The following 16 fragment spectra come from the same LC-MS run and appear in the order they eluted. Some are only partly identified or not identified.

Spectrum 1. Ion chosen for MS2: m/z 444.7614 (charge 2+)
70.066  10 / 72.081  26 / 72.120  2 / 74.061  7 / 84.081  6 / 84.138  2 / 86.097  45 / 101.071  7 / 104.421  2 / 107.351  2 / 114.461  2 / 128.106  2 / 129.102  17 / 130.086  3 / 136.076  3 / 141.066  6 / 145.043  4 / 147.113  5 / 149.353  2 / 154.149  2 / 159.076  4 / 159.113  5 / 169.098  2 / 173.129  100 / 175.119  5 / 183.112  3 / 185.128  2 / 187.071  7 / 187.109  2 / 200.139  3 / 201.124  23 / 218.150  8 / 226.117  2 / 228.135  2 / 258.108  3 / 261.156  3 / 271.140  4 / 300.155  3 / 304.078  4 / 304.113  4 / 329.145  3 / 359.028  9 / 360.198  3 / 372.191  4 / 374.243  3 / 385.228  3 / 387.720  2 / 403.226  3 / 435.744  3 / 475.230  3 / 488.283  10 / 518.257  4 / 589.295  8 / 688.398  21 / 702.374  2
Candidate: TVTVNGVAK
Estimated probability: 75%
Neutral mass: 887.508 Da
Explained peaks: y1 at 147.113 | y2 at 218.150 | y4 at 374.243 | y5 at 488.283 | y7 at 688.398 | b2 at 201.124 | y1-H2O at 129.102 | y1-NH3 at 130.086 | y2-H2O at 200.139 | y8-H2O²⁺ at 385.228 | b2-H2O at 183.112 | a1 at 74.061 | a2 at 173.129 | int. GVA at 228.135 | int. VNG at 271.140 | int. TVNG at 372.191 | immonium V at 72.081 | immonium K-NH3 at 84.081
Probably mixed in: ADIADAANK (2+), giving b2 at 187.071 | y2 at 261.156 | b3 at 300.155 | y5 at 518.257 | y6 at 589.295 | y7 at 702.374

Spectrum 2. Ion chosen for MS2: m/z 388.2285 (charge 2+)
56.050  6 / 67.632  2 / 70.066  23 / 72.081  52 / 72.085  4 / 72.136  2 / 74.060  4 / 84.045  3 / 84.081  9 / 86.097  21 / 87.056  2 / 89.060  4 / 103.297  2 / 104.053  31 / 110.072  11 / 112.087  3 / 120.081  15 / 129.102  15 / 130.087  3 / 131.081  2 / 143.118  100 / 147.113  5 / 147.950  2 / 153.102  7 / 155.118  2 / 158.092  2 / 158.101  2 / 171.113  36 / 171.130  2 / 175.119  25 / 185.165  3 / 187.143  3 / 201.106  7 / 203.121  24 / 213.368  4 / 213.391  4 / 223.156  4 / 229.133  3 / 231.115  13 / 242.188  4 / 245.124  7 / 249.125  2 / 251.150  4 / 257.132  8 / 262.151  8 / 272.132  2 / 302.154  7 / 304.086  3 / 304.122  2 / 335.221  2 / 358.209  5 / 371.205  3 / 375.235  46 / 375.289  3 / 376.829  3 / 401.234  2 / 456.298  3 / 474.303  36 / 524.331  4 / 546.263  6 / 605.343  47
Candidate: AVMVISR
Estimated probability: 75%
Neutral mass: 774.442 Da
Explained peaks: y1 at 175.119 | y2 at 262.151 | y3 at 375.235 | y4 at 474.303 | y5 at 605.343 | b2 at 171.113 | b3 at 302.154 | y1-NH3 at 158.092 | y2-NH3 at 245.124 | y3-NH3 at 358.209 | b2-H2O at 153.102 | a2 at 143.118 | int. VM-CO at 203.121 | int. VM at 231.115 | immonium V at 72.081 | immonium L/I at 86.097 | immonium M at 104.053 | immonium R-NH3 at 112.087

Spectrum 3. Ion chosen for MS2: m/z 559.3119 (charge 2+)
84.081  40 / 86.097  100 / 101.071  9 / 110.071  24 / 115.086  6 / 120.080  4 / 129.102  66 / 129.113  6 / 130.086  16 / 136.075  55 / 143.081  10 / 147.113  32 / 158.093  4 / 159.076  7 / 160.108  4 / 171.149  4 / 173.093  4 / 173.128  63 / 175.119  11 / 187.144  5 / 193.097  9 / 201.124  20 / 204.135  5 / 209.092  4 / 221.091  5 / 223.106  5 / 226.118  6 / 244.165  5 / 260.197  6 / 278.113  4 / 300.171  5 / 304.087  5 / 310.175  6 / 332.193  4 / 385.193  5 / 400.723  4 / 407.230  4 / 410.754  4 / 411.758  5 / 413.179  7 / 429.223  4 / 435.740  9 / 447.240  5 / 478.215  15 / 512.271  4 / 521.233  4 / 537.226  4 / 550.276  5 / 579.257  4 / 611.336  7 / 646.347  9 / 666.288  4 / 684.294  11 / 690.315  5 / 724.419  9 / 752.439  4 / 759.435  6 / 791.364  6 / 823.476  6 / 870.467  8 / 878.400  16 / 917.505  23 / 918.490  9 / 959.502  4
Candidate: TVSAINSLQGK
Estimated probability: 70%
Neutral mass: 1116.609 Da
Explained peaks: y1 at 147.113 | y2 at 204.135 | y3 at 332.193 | y6 at 646.347 | y7 at 759.435 | y9 at 917.505 | b2 at 201.124 | y1-H2O at 129.102 | y1-NH3 at 130.086 | y8-NH3²⁺ at 407.230 | a2 at 173.128 | immonium K-NH3 at 84.081 | immonium L/I at 86.097 | immonium Q at 101.071

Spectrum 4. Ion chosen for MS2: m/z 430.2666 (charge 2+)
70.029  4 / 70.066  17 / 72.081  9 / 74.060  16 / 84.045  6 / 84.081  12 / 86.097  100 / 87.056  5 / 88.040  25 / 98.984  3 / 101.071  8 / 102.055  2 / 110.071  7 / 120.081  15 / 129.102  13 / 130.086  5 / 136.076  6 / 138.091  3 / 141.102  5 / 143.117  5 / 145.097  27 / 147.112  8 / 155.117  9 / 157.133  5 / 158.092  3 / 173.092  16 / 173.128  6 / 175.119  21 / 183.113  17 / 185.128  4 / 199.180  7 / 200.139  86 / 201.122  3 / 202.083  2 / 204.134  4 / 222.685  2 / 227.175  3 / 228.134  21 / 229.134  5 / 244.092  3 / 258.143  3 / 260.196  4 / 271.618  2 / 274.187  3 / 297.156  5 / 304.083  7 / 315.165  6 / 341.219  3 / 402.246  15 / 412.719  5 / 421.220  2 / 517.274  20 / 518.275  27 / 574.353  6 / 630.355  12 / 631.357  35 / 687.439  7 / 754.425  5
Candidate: TALNSILK
Estimated probability: 40%
Other candidates: TAINSILK (20%)
Mass alone cannot separate the I and L versions.
Neutral mass: 858.519 Da
Explained peaks for the leading candidate: y1 at 147.112 | y2 at 260.196 | y5 at 574.353 | y6 at 687.439 | b2 at 173.092 | y1-H2O at 129.102 | y1-NH3 at 130.086 | a1 at 74.060 | a2 at 145.097 | int. LNS-H2O at 297.156 | int. LNS at 315.165 | immonium K-NH3 at 84.081 | immonium L/I at 86.097 | immonium N at 87.056

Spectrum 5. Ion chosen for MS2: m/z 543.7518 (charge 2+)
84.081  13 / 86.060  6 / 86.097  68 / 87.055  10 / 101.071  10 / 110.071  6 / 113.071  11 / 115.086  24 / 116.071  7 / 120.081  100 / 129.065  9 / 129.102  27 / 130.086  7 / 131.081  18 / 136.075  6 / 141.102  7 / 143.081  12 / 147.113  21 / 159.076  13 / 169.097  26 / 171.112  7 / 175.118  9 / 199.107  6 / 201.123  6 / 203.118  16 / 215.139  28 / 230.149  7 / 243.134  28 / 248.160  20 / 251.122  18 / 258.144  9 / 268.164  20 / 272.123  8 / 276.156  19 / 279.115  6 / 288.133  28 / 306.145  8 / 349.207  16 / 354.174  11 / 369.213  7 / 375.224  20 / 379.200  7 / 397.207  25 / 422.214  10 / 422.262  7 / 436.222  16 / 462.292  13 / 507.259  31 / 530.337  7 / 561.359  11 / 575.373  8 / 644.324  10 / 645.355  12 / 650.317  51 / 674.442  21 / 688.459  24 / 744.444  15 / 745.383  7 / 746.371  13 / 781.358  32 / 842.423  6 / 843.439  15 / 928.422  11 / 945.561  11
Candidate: no peptide assigned
Neutral mass: 1085.489 Da

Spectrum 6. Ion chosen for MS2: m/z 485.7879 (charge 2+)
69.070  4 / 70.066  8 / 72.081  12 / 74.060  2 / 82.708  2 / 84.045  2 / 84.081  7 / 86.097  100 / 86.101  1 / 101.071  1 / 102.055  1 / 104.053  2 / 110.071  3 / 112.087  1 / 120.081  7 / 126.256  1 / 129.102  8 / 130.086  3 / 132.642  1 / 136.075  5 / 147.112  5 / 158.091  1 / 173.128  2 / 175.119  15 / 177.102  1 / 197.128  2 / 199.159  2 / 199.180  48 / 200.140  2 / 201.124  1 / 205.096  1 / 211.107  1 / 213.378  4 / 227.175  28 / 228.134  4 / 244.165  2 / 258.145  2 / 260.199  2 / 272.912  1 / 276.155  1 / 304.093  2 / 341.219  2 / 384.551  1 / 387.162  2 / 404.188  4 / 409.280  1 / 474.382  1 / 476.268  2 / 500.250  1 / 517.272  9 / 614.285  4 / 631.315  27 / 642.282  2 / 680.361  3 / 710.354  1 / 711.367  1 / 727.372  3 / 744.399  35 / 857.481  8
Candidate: ILINLNDR
Estimated probability: 98%
Chemical formula: C42H75N13O13
Precursor mass error: +0.5 ppm
Matched intensity: 72%
Bonds covered: 6 of 7
Neutral mass: 969.561 Da
Explained peaks: y1 at 175.119 | y3 at 404.188 | y4 at 517.272 | y5 at 631.315 | y6 at 744.399 | y7 at 857.481 | b2 at 227.175 | y1-NH3 at 158.091 | y3-NH3 at 387.162 | y4-NH3 at 500.250 | y5-NH3 at 614.285 | y6-NH3 at 727.372 | a2 at 199.180 | int. IN-CO at 200.140 | int. IN at 228.134 | int. LIN at 341.219 | immonium L/I at 86.097 | immonium R-NH3 at 112.087

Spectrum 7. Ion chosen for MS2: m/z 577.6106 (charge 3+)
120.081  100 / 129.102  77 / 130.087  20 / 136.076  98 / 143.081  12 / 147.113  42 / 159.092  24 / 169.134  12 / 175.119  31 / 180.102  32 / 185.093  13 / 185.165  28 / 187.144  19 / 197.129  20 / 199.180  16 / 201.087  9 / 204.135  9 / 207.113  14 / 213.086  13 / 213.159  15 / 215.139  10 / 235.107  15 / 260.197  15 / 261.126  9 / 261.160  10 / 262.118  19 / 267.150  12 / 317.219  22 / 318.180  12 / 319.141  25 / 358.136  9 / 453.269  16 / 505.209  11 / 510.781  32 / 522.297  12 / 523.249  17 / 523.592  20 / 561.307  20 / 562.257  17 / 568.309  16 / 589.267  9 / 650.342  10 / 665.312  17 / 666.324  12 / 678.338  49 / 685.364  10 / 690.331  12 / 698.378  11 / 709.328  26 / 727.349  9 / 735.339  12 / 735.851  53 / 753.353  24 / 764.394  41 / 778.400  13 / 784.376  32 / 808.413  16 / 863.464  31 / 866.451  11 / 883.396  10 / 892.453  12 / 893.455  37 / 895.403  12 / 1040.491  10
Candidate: YPDGYDDRNIISFR
Estimated probability: 95%
Chemical formula: C77H111N21O25
Precursor mass error: +2.3 ppm
Matched intensity: 32%
Bonds covered: 7 of 13
Neutral mass: 1729.810 Da
Explained peaks: y1 at 175.119 | y4 at 522.297 | y7²⁺ at 453.269 | y8²⁺ at 510.781 | y11²⁺ at 678.338 | y12²⁺ at 735.851 | y13²⁺ at 784.376 | b2 at 261.126 | b3-H2O at 358.136 | immonium F at 120.081 | immonium Y at 136.076

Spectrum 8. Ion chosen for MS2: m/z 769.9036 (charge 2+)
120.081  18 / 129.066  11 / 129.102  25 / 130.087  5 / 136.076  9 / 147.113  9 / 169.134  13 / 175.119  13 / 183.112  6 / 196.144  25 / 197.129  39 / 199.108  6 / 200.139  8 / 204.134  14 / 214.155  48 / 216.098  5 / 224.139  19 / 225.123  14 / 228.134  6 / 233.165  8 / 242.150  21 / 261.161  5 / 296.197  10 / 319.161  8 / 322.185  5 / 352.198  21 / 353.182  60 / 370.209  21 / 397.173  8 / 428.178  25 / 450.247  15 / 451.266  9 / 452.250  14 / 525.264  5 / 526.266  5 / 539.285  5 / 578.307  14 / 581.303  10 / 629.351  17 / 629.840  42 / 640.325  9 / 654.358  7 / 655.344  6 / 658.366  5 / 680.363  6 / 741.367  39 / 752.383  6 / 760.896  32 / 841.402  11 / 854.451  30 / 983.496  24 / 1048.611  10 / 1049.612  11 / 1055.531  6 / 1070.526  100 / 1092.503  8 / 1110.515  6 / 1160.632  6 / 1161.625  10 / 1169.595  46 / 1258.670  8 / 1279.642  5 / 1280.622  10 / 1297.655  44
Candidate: unassigned
Neutral mass: 1537.793 Da

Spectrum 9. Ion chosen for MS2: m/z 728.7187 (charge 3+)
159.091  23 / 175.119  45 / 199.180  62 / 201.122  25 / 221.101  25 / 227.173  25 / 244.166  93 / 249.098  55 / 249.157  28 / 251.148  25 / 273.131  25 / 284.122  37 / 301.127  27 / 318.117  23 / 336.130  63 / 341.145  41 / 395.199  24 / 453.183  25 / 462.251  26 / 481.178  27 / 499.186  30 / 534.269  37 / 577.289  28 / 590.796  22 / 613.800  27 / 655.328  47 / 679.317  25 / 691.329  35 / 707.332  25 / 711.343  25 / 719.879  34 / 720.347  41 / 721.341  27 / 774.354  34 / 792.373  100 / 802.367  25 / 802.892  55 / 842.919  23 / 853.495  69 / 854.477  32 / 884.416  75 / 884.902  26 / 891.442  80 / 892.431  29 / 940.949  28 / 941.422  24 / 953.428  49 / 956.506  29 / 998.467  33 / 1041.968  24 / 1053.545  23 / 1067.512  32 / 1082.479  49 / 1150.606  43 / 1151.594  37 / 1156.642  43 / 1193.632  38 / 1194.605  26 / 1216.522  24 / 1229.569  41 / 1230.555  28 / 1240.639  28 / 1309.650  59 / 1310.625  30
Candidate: no peptide assigned
Neutral mass: 2183.134 Da
A peptide near this m/z would explain some peaks: IIGLGHYVPENVVTNDDLSK (3+), giving b2 at 227.173 | y6 at 691.329 | y7 at 792.373 | b8 at 853.495 | y8 at 891.442 | b11 at 1193.632

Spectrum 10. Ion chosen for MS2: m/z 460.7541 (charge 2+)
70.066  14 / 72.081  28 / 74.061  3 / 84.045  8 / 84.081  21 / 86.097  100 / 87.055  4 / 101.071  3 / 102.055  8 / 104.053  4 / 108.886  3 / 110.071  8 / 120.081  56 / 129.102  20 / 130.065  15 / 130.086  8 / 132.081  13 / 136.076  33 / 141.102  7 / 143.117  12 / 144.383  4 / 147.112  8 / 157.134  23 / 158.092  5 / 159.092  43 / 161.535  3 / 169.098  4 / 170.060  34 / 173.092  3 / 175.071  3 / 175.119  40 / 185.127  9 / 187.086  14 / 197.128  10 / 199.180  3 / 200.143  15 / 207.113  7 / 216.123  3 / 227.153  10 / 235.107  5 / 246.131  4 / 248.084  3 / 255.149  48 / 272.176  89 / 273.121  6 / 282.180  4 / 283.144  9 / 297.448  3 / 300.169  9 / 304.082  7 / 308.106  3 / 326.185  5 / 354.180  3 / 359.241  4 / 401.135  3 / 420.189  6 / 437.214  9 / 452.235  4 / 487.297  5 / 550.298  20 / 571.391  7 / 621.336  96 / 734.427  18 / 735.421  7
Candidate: WLAEFVR
Estimated probability: 70%
Neutral mass: 919.494 Da
Explained peaks: y1 at 175.119 | y4 at 550.298 | y5 at 621.336 | y6 at 734.427 | b2 at 300.169 | y1-NH3 at 158.092 | a2 at 272.176 | precursor-NH3²⁺ at 452.235 | int. LA-CO at 157.134 | int. LA at 185.127 | immonium V at 72.081 | immonium E-H2O at 84.045 | immonium L/I at 86.097 | immonium E at 102.055 | immonium F at 120.081 | immonium W at 159.092

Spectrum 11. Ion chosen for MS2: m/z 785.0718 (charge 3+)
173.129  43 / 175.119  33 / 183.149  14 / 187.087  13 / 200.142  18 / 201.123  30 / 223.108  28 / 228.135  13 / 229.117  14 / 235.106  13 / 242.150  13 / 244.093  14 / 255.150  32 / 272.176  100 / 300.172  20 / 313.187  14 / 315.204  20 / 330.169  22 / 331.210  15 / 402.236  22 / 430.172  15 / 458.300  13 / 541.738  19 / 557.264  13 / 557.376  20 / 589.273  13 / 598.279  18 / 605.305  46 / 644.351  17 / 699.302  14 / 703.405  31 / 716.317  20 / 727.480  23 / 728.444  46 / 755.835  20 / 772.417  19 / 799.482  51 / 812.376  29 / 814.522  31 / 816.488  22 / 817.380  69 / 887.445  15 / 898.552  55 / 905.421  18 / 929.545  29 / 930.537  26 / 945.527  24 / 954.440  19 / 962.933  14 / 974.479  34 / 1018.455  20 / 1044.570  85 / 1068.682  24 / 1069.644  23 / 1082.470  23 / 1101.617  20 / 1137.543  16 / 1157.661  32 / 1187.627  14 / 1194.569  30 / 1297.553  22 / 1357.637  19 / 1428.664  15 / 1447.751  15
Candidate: SYPHHTPDFLIDDSGLLLGVR picked at isotope +1
Estimated probability: 90%
Chemical formula: C107H162N28O32
Matched intensity: 23%
Bonds covered: 9 of 20
Neutral mass: 2352.194 Da (M+1 peak)
Explained peaks: y1 at 175.119 | y3 at 331.210 | y5 at 557.376 | y7 at 727.480 | y8 at 814.522 | y9 at 929.545 | y10 at 1044.570 | y11 at 1157.661 | b9 at 1082.470 | b9²⁺ at 541.738 | b10²⁺ at 598.279 | b10-H2O²⁺ at 589.273 | a2 at 223.108

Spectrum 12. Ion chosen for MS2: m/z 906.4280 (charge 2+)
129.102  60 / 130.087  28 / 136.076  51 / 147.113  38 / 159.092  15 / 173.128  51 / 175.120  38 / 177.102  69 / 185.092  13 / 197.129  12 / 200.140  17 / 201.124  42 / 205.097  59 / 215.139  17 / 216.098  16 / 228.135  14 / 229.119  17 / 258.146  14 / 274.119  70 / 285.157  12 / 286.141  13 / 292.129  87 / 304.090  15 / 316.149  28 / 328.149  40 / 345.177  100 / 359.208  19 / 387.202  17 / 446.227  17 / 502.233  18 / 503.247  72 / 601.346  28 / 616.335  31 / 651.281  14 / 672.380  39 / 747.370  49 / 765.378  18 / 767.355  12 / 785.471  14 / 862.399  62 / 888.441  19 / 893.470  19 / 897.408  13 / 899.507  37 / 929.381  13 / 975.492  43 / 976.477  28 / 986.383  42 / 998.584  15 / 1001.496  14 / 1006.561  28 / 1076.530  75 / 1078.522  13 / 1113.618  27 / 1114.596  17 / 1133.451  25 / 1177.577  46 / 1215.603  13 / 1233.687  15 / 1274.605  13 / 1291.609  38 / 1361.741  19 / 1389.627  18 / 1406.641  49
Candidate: unidentified
Neutral mass: 1810.841 Da

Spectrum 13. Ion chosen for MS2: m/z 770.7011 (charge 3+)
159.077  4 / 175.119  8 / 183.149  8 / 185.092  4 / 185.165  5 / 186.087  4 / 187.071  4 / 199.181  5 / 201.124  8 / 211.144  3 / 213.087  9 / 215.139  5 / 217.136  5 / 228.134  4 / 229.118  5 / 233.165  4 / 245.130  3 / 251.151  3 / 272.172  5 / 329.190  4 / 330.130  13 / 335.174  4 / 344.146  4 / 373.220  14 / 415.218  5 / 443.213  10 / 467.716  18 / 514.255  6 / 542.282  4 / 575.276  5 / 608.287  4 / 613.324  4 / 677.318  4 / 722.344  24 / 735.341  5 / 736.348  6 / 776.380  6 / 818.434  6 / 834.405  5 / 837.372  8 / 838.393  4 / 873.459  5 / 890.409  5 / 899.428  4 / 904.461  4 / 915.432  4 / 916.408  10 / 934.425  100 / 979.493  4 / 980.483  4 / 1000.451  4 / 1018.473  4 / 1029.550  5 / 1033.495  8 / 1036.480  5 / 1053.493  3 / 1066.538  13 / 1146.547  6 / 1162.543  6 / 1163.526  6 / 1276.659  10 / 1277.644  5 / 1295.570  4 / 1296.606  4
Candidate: unknown
Neutral mass: 2309.081 Da

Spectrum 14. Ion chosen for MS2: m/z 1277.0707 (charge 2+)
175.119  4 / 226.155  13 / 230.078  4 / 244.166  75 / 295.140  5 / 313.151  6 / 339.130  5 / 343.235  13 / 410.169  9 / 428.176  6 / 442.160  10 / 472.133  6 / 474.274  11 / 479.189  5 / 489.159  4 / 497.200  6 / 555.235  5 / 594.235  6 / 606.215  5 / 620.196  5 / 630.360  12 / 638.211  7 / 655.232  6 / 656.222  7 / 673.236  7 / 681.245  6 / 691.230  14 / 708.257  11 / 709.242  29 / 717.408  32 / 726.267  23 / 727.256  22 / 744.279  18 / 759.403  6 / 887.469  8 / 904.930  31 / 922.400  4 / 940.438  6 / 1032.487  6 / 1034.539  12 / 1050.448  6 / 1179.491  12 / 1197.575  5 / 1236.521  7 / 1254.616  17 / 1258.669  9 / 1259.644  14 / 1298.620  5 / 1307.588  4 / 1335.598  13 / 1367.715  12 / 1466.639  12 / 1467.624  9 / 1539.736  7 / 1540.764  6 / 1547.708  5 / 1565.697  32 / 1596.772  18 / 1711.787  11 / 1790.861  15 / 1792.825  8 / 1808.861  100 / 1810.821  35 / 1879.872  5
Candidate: DNSDGPSAPNGGDLGYFQEGTMVPK
Estimated probability: 90%
Chemical formula: C108H161N29O41S
Precursor mass error: +5.6 ppm
Matched intensity: 27%
Bonds covered: 7 of 24
Neutral mass: 2552.127 Da
Explained peaks: y2 at 244.166 | y3 at 343.235 | y4 at 474.274 | b2 at 230.078 | b5 at 489.159 | b7 at 673.236 | b8 at 744.279 | y2-H2O at 226.155 | y17-NH3 at 1792.825 | b5-NH3 at 472.133 | b7-H2O at 655.232 | b7-NH3 at 656.222 | b8-H2O at 726.267 | b8-NH3 at 727.256 | int. GPSA at 313.151

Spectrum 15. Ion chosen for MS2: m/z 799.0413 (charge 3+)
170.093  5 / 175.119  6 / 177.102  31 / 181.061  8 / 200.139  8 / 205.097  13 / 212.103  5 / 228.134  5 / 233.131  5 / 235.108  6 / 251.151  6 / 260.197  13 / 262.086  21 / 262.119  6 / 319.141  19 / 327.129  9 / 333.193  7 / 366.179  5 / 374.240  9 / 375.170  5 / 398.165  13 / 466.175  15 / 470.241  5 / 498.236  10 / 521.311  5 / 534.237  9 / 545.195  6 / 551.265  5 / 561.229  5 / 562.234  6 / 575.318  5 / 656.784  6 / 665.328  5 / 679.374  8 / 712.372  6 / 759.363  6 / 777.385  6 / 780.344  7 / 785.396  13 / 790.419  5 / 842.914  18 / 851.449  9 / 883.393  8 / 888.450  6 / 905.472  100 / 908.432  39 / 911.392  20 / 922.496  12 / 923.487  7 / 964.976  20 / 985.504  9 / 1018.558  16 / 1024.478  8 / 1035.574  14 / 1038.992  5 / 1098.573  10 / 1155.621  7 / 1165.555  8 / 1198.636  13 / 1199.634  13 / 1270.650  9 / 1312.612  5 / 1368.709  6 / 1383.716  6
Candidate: no confident match
Neutral mass: 2394.102 Da

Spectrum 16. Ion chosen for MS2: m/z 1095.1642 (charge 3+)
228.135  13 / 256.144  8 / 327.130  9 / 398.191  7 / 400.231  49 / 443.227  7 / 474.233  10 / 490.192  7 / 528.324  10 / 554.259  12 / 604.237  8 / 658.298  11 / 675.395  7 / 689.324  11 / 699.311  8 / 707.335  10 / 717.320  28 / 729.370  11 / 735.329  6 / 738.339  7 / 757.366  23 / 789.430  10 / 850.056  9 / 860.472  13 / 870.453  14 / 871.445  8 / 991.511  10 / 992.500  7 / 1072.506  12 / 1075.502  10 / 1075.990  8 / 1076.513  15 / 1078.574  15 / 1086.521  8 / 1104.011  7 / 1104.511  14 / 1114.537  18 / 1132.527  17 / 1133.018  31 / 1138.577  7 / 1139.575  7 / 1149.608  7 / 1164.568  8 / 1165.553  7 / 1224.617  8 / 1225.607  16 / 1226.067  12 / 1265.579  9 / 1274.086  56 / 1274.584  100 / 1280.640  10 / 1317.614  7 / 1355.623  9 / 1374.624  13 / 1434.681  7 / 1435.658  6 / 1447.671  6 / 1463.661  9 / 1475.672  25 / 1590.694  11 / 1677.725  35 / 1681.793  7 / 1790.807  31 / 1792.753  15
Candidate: unassigned
Neutral mass: 3282.471 Da

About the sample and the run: Sample organism: Maribacter sp. MAR_2009_72. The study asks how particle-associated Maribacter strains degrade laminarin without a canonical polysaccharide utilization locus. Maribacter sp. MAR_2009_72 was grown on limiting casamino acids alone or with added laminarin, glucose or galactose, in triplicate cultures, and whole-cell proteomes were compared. Recorded for this sample: strain: MAR_2009_72 (DSM 29384); material: cells; medium: HaHa_100V with 0.3 g/L casamino acids; treatment: galactose; dose: 2 g/L; time: harvest at OD600 0.25. Cleavage enzyme: trypsin. Mass spectrometer: Q Exactive HF. Fragmentation method: HCD.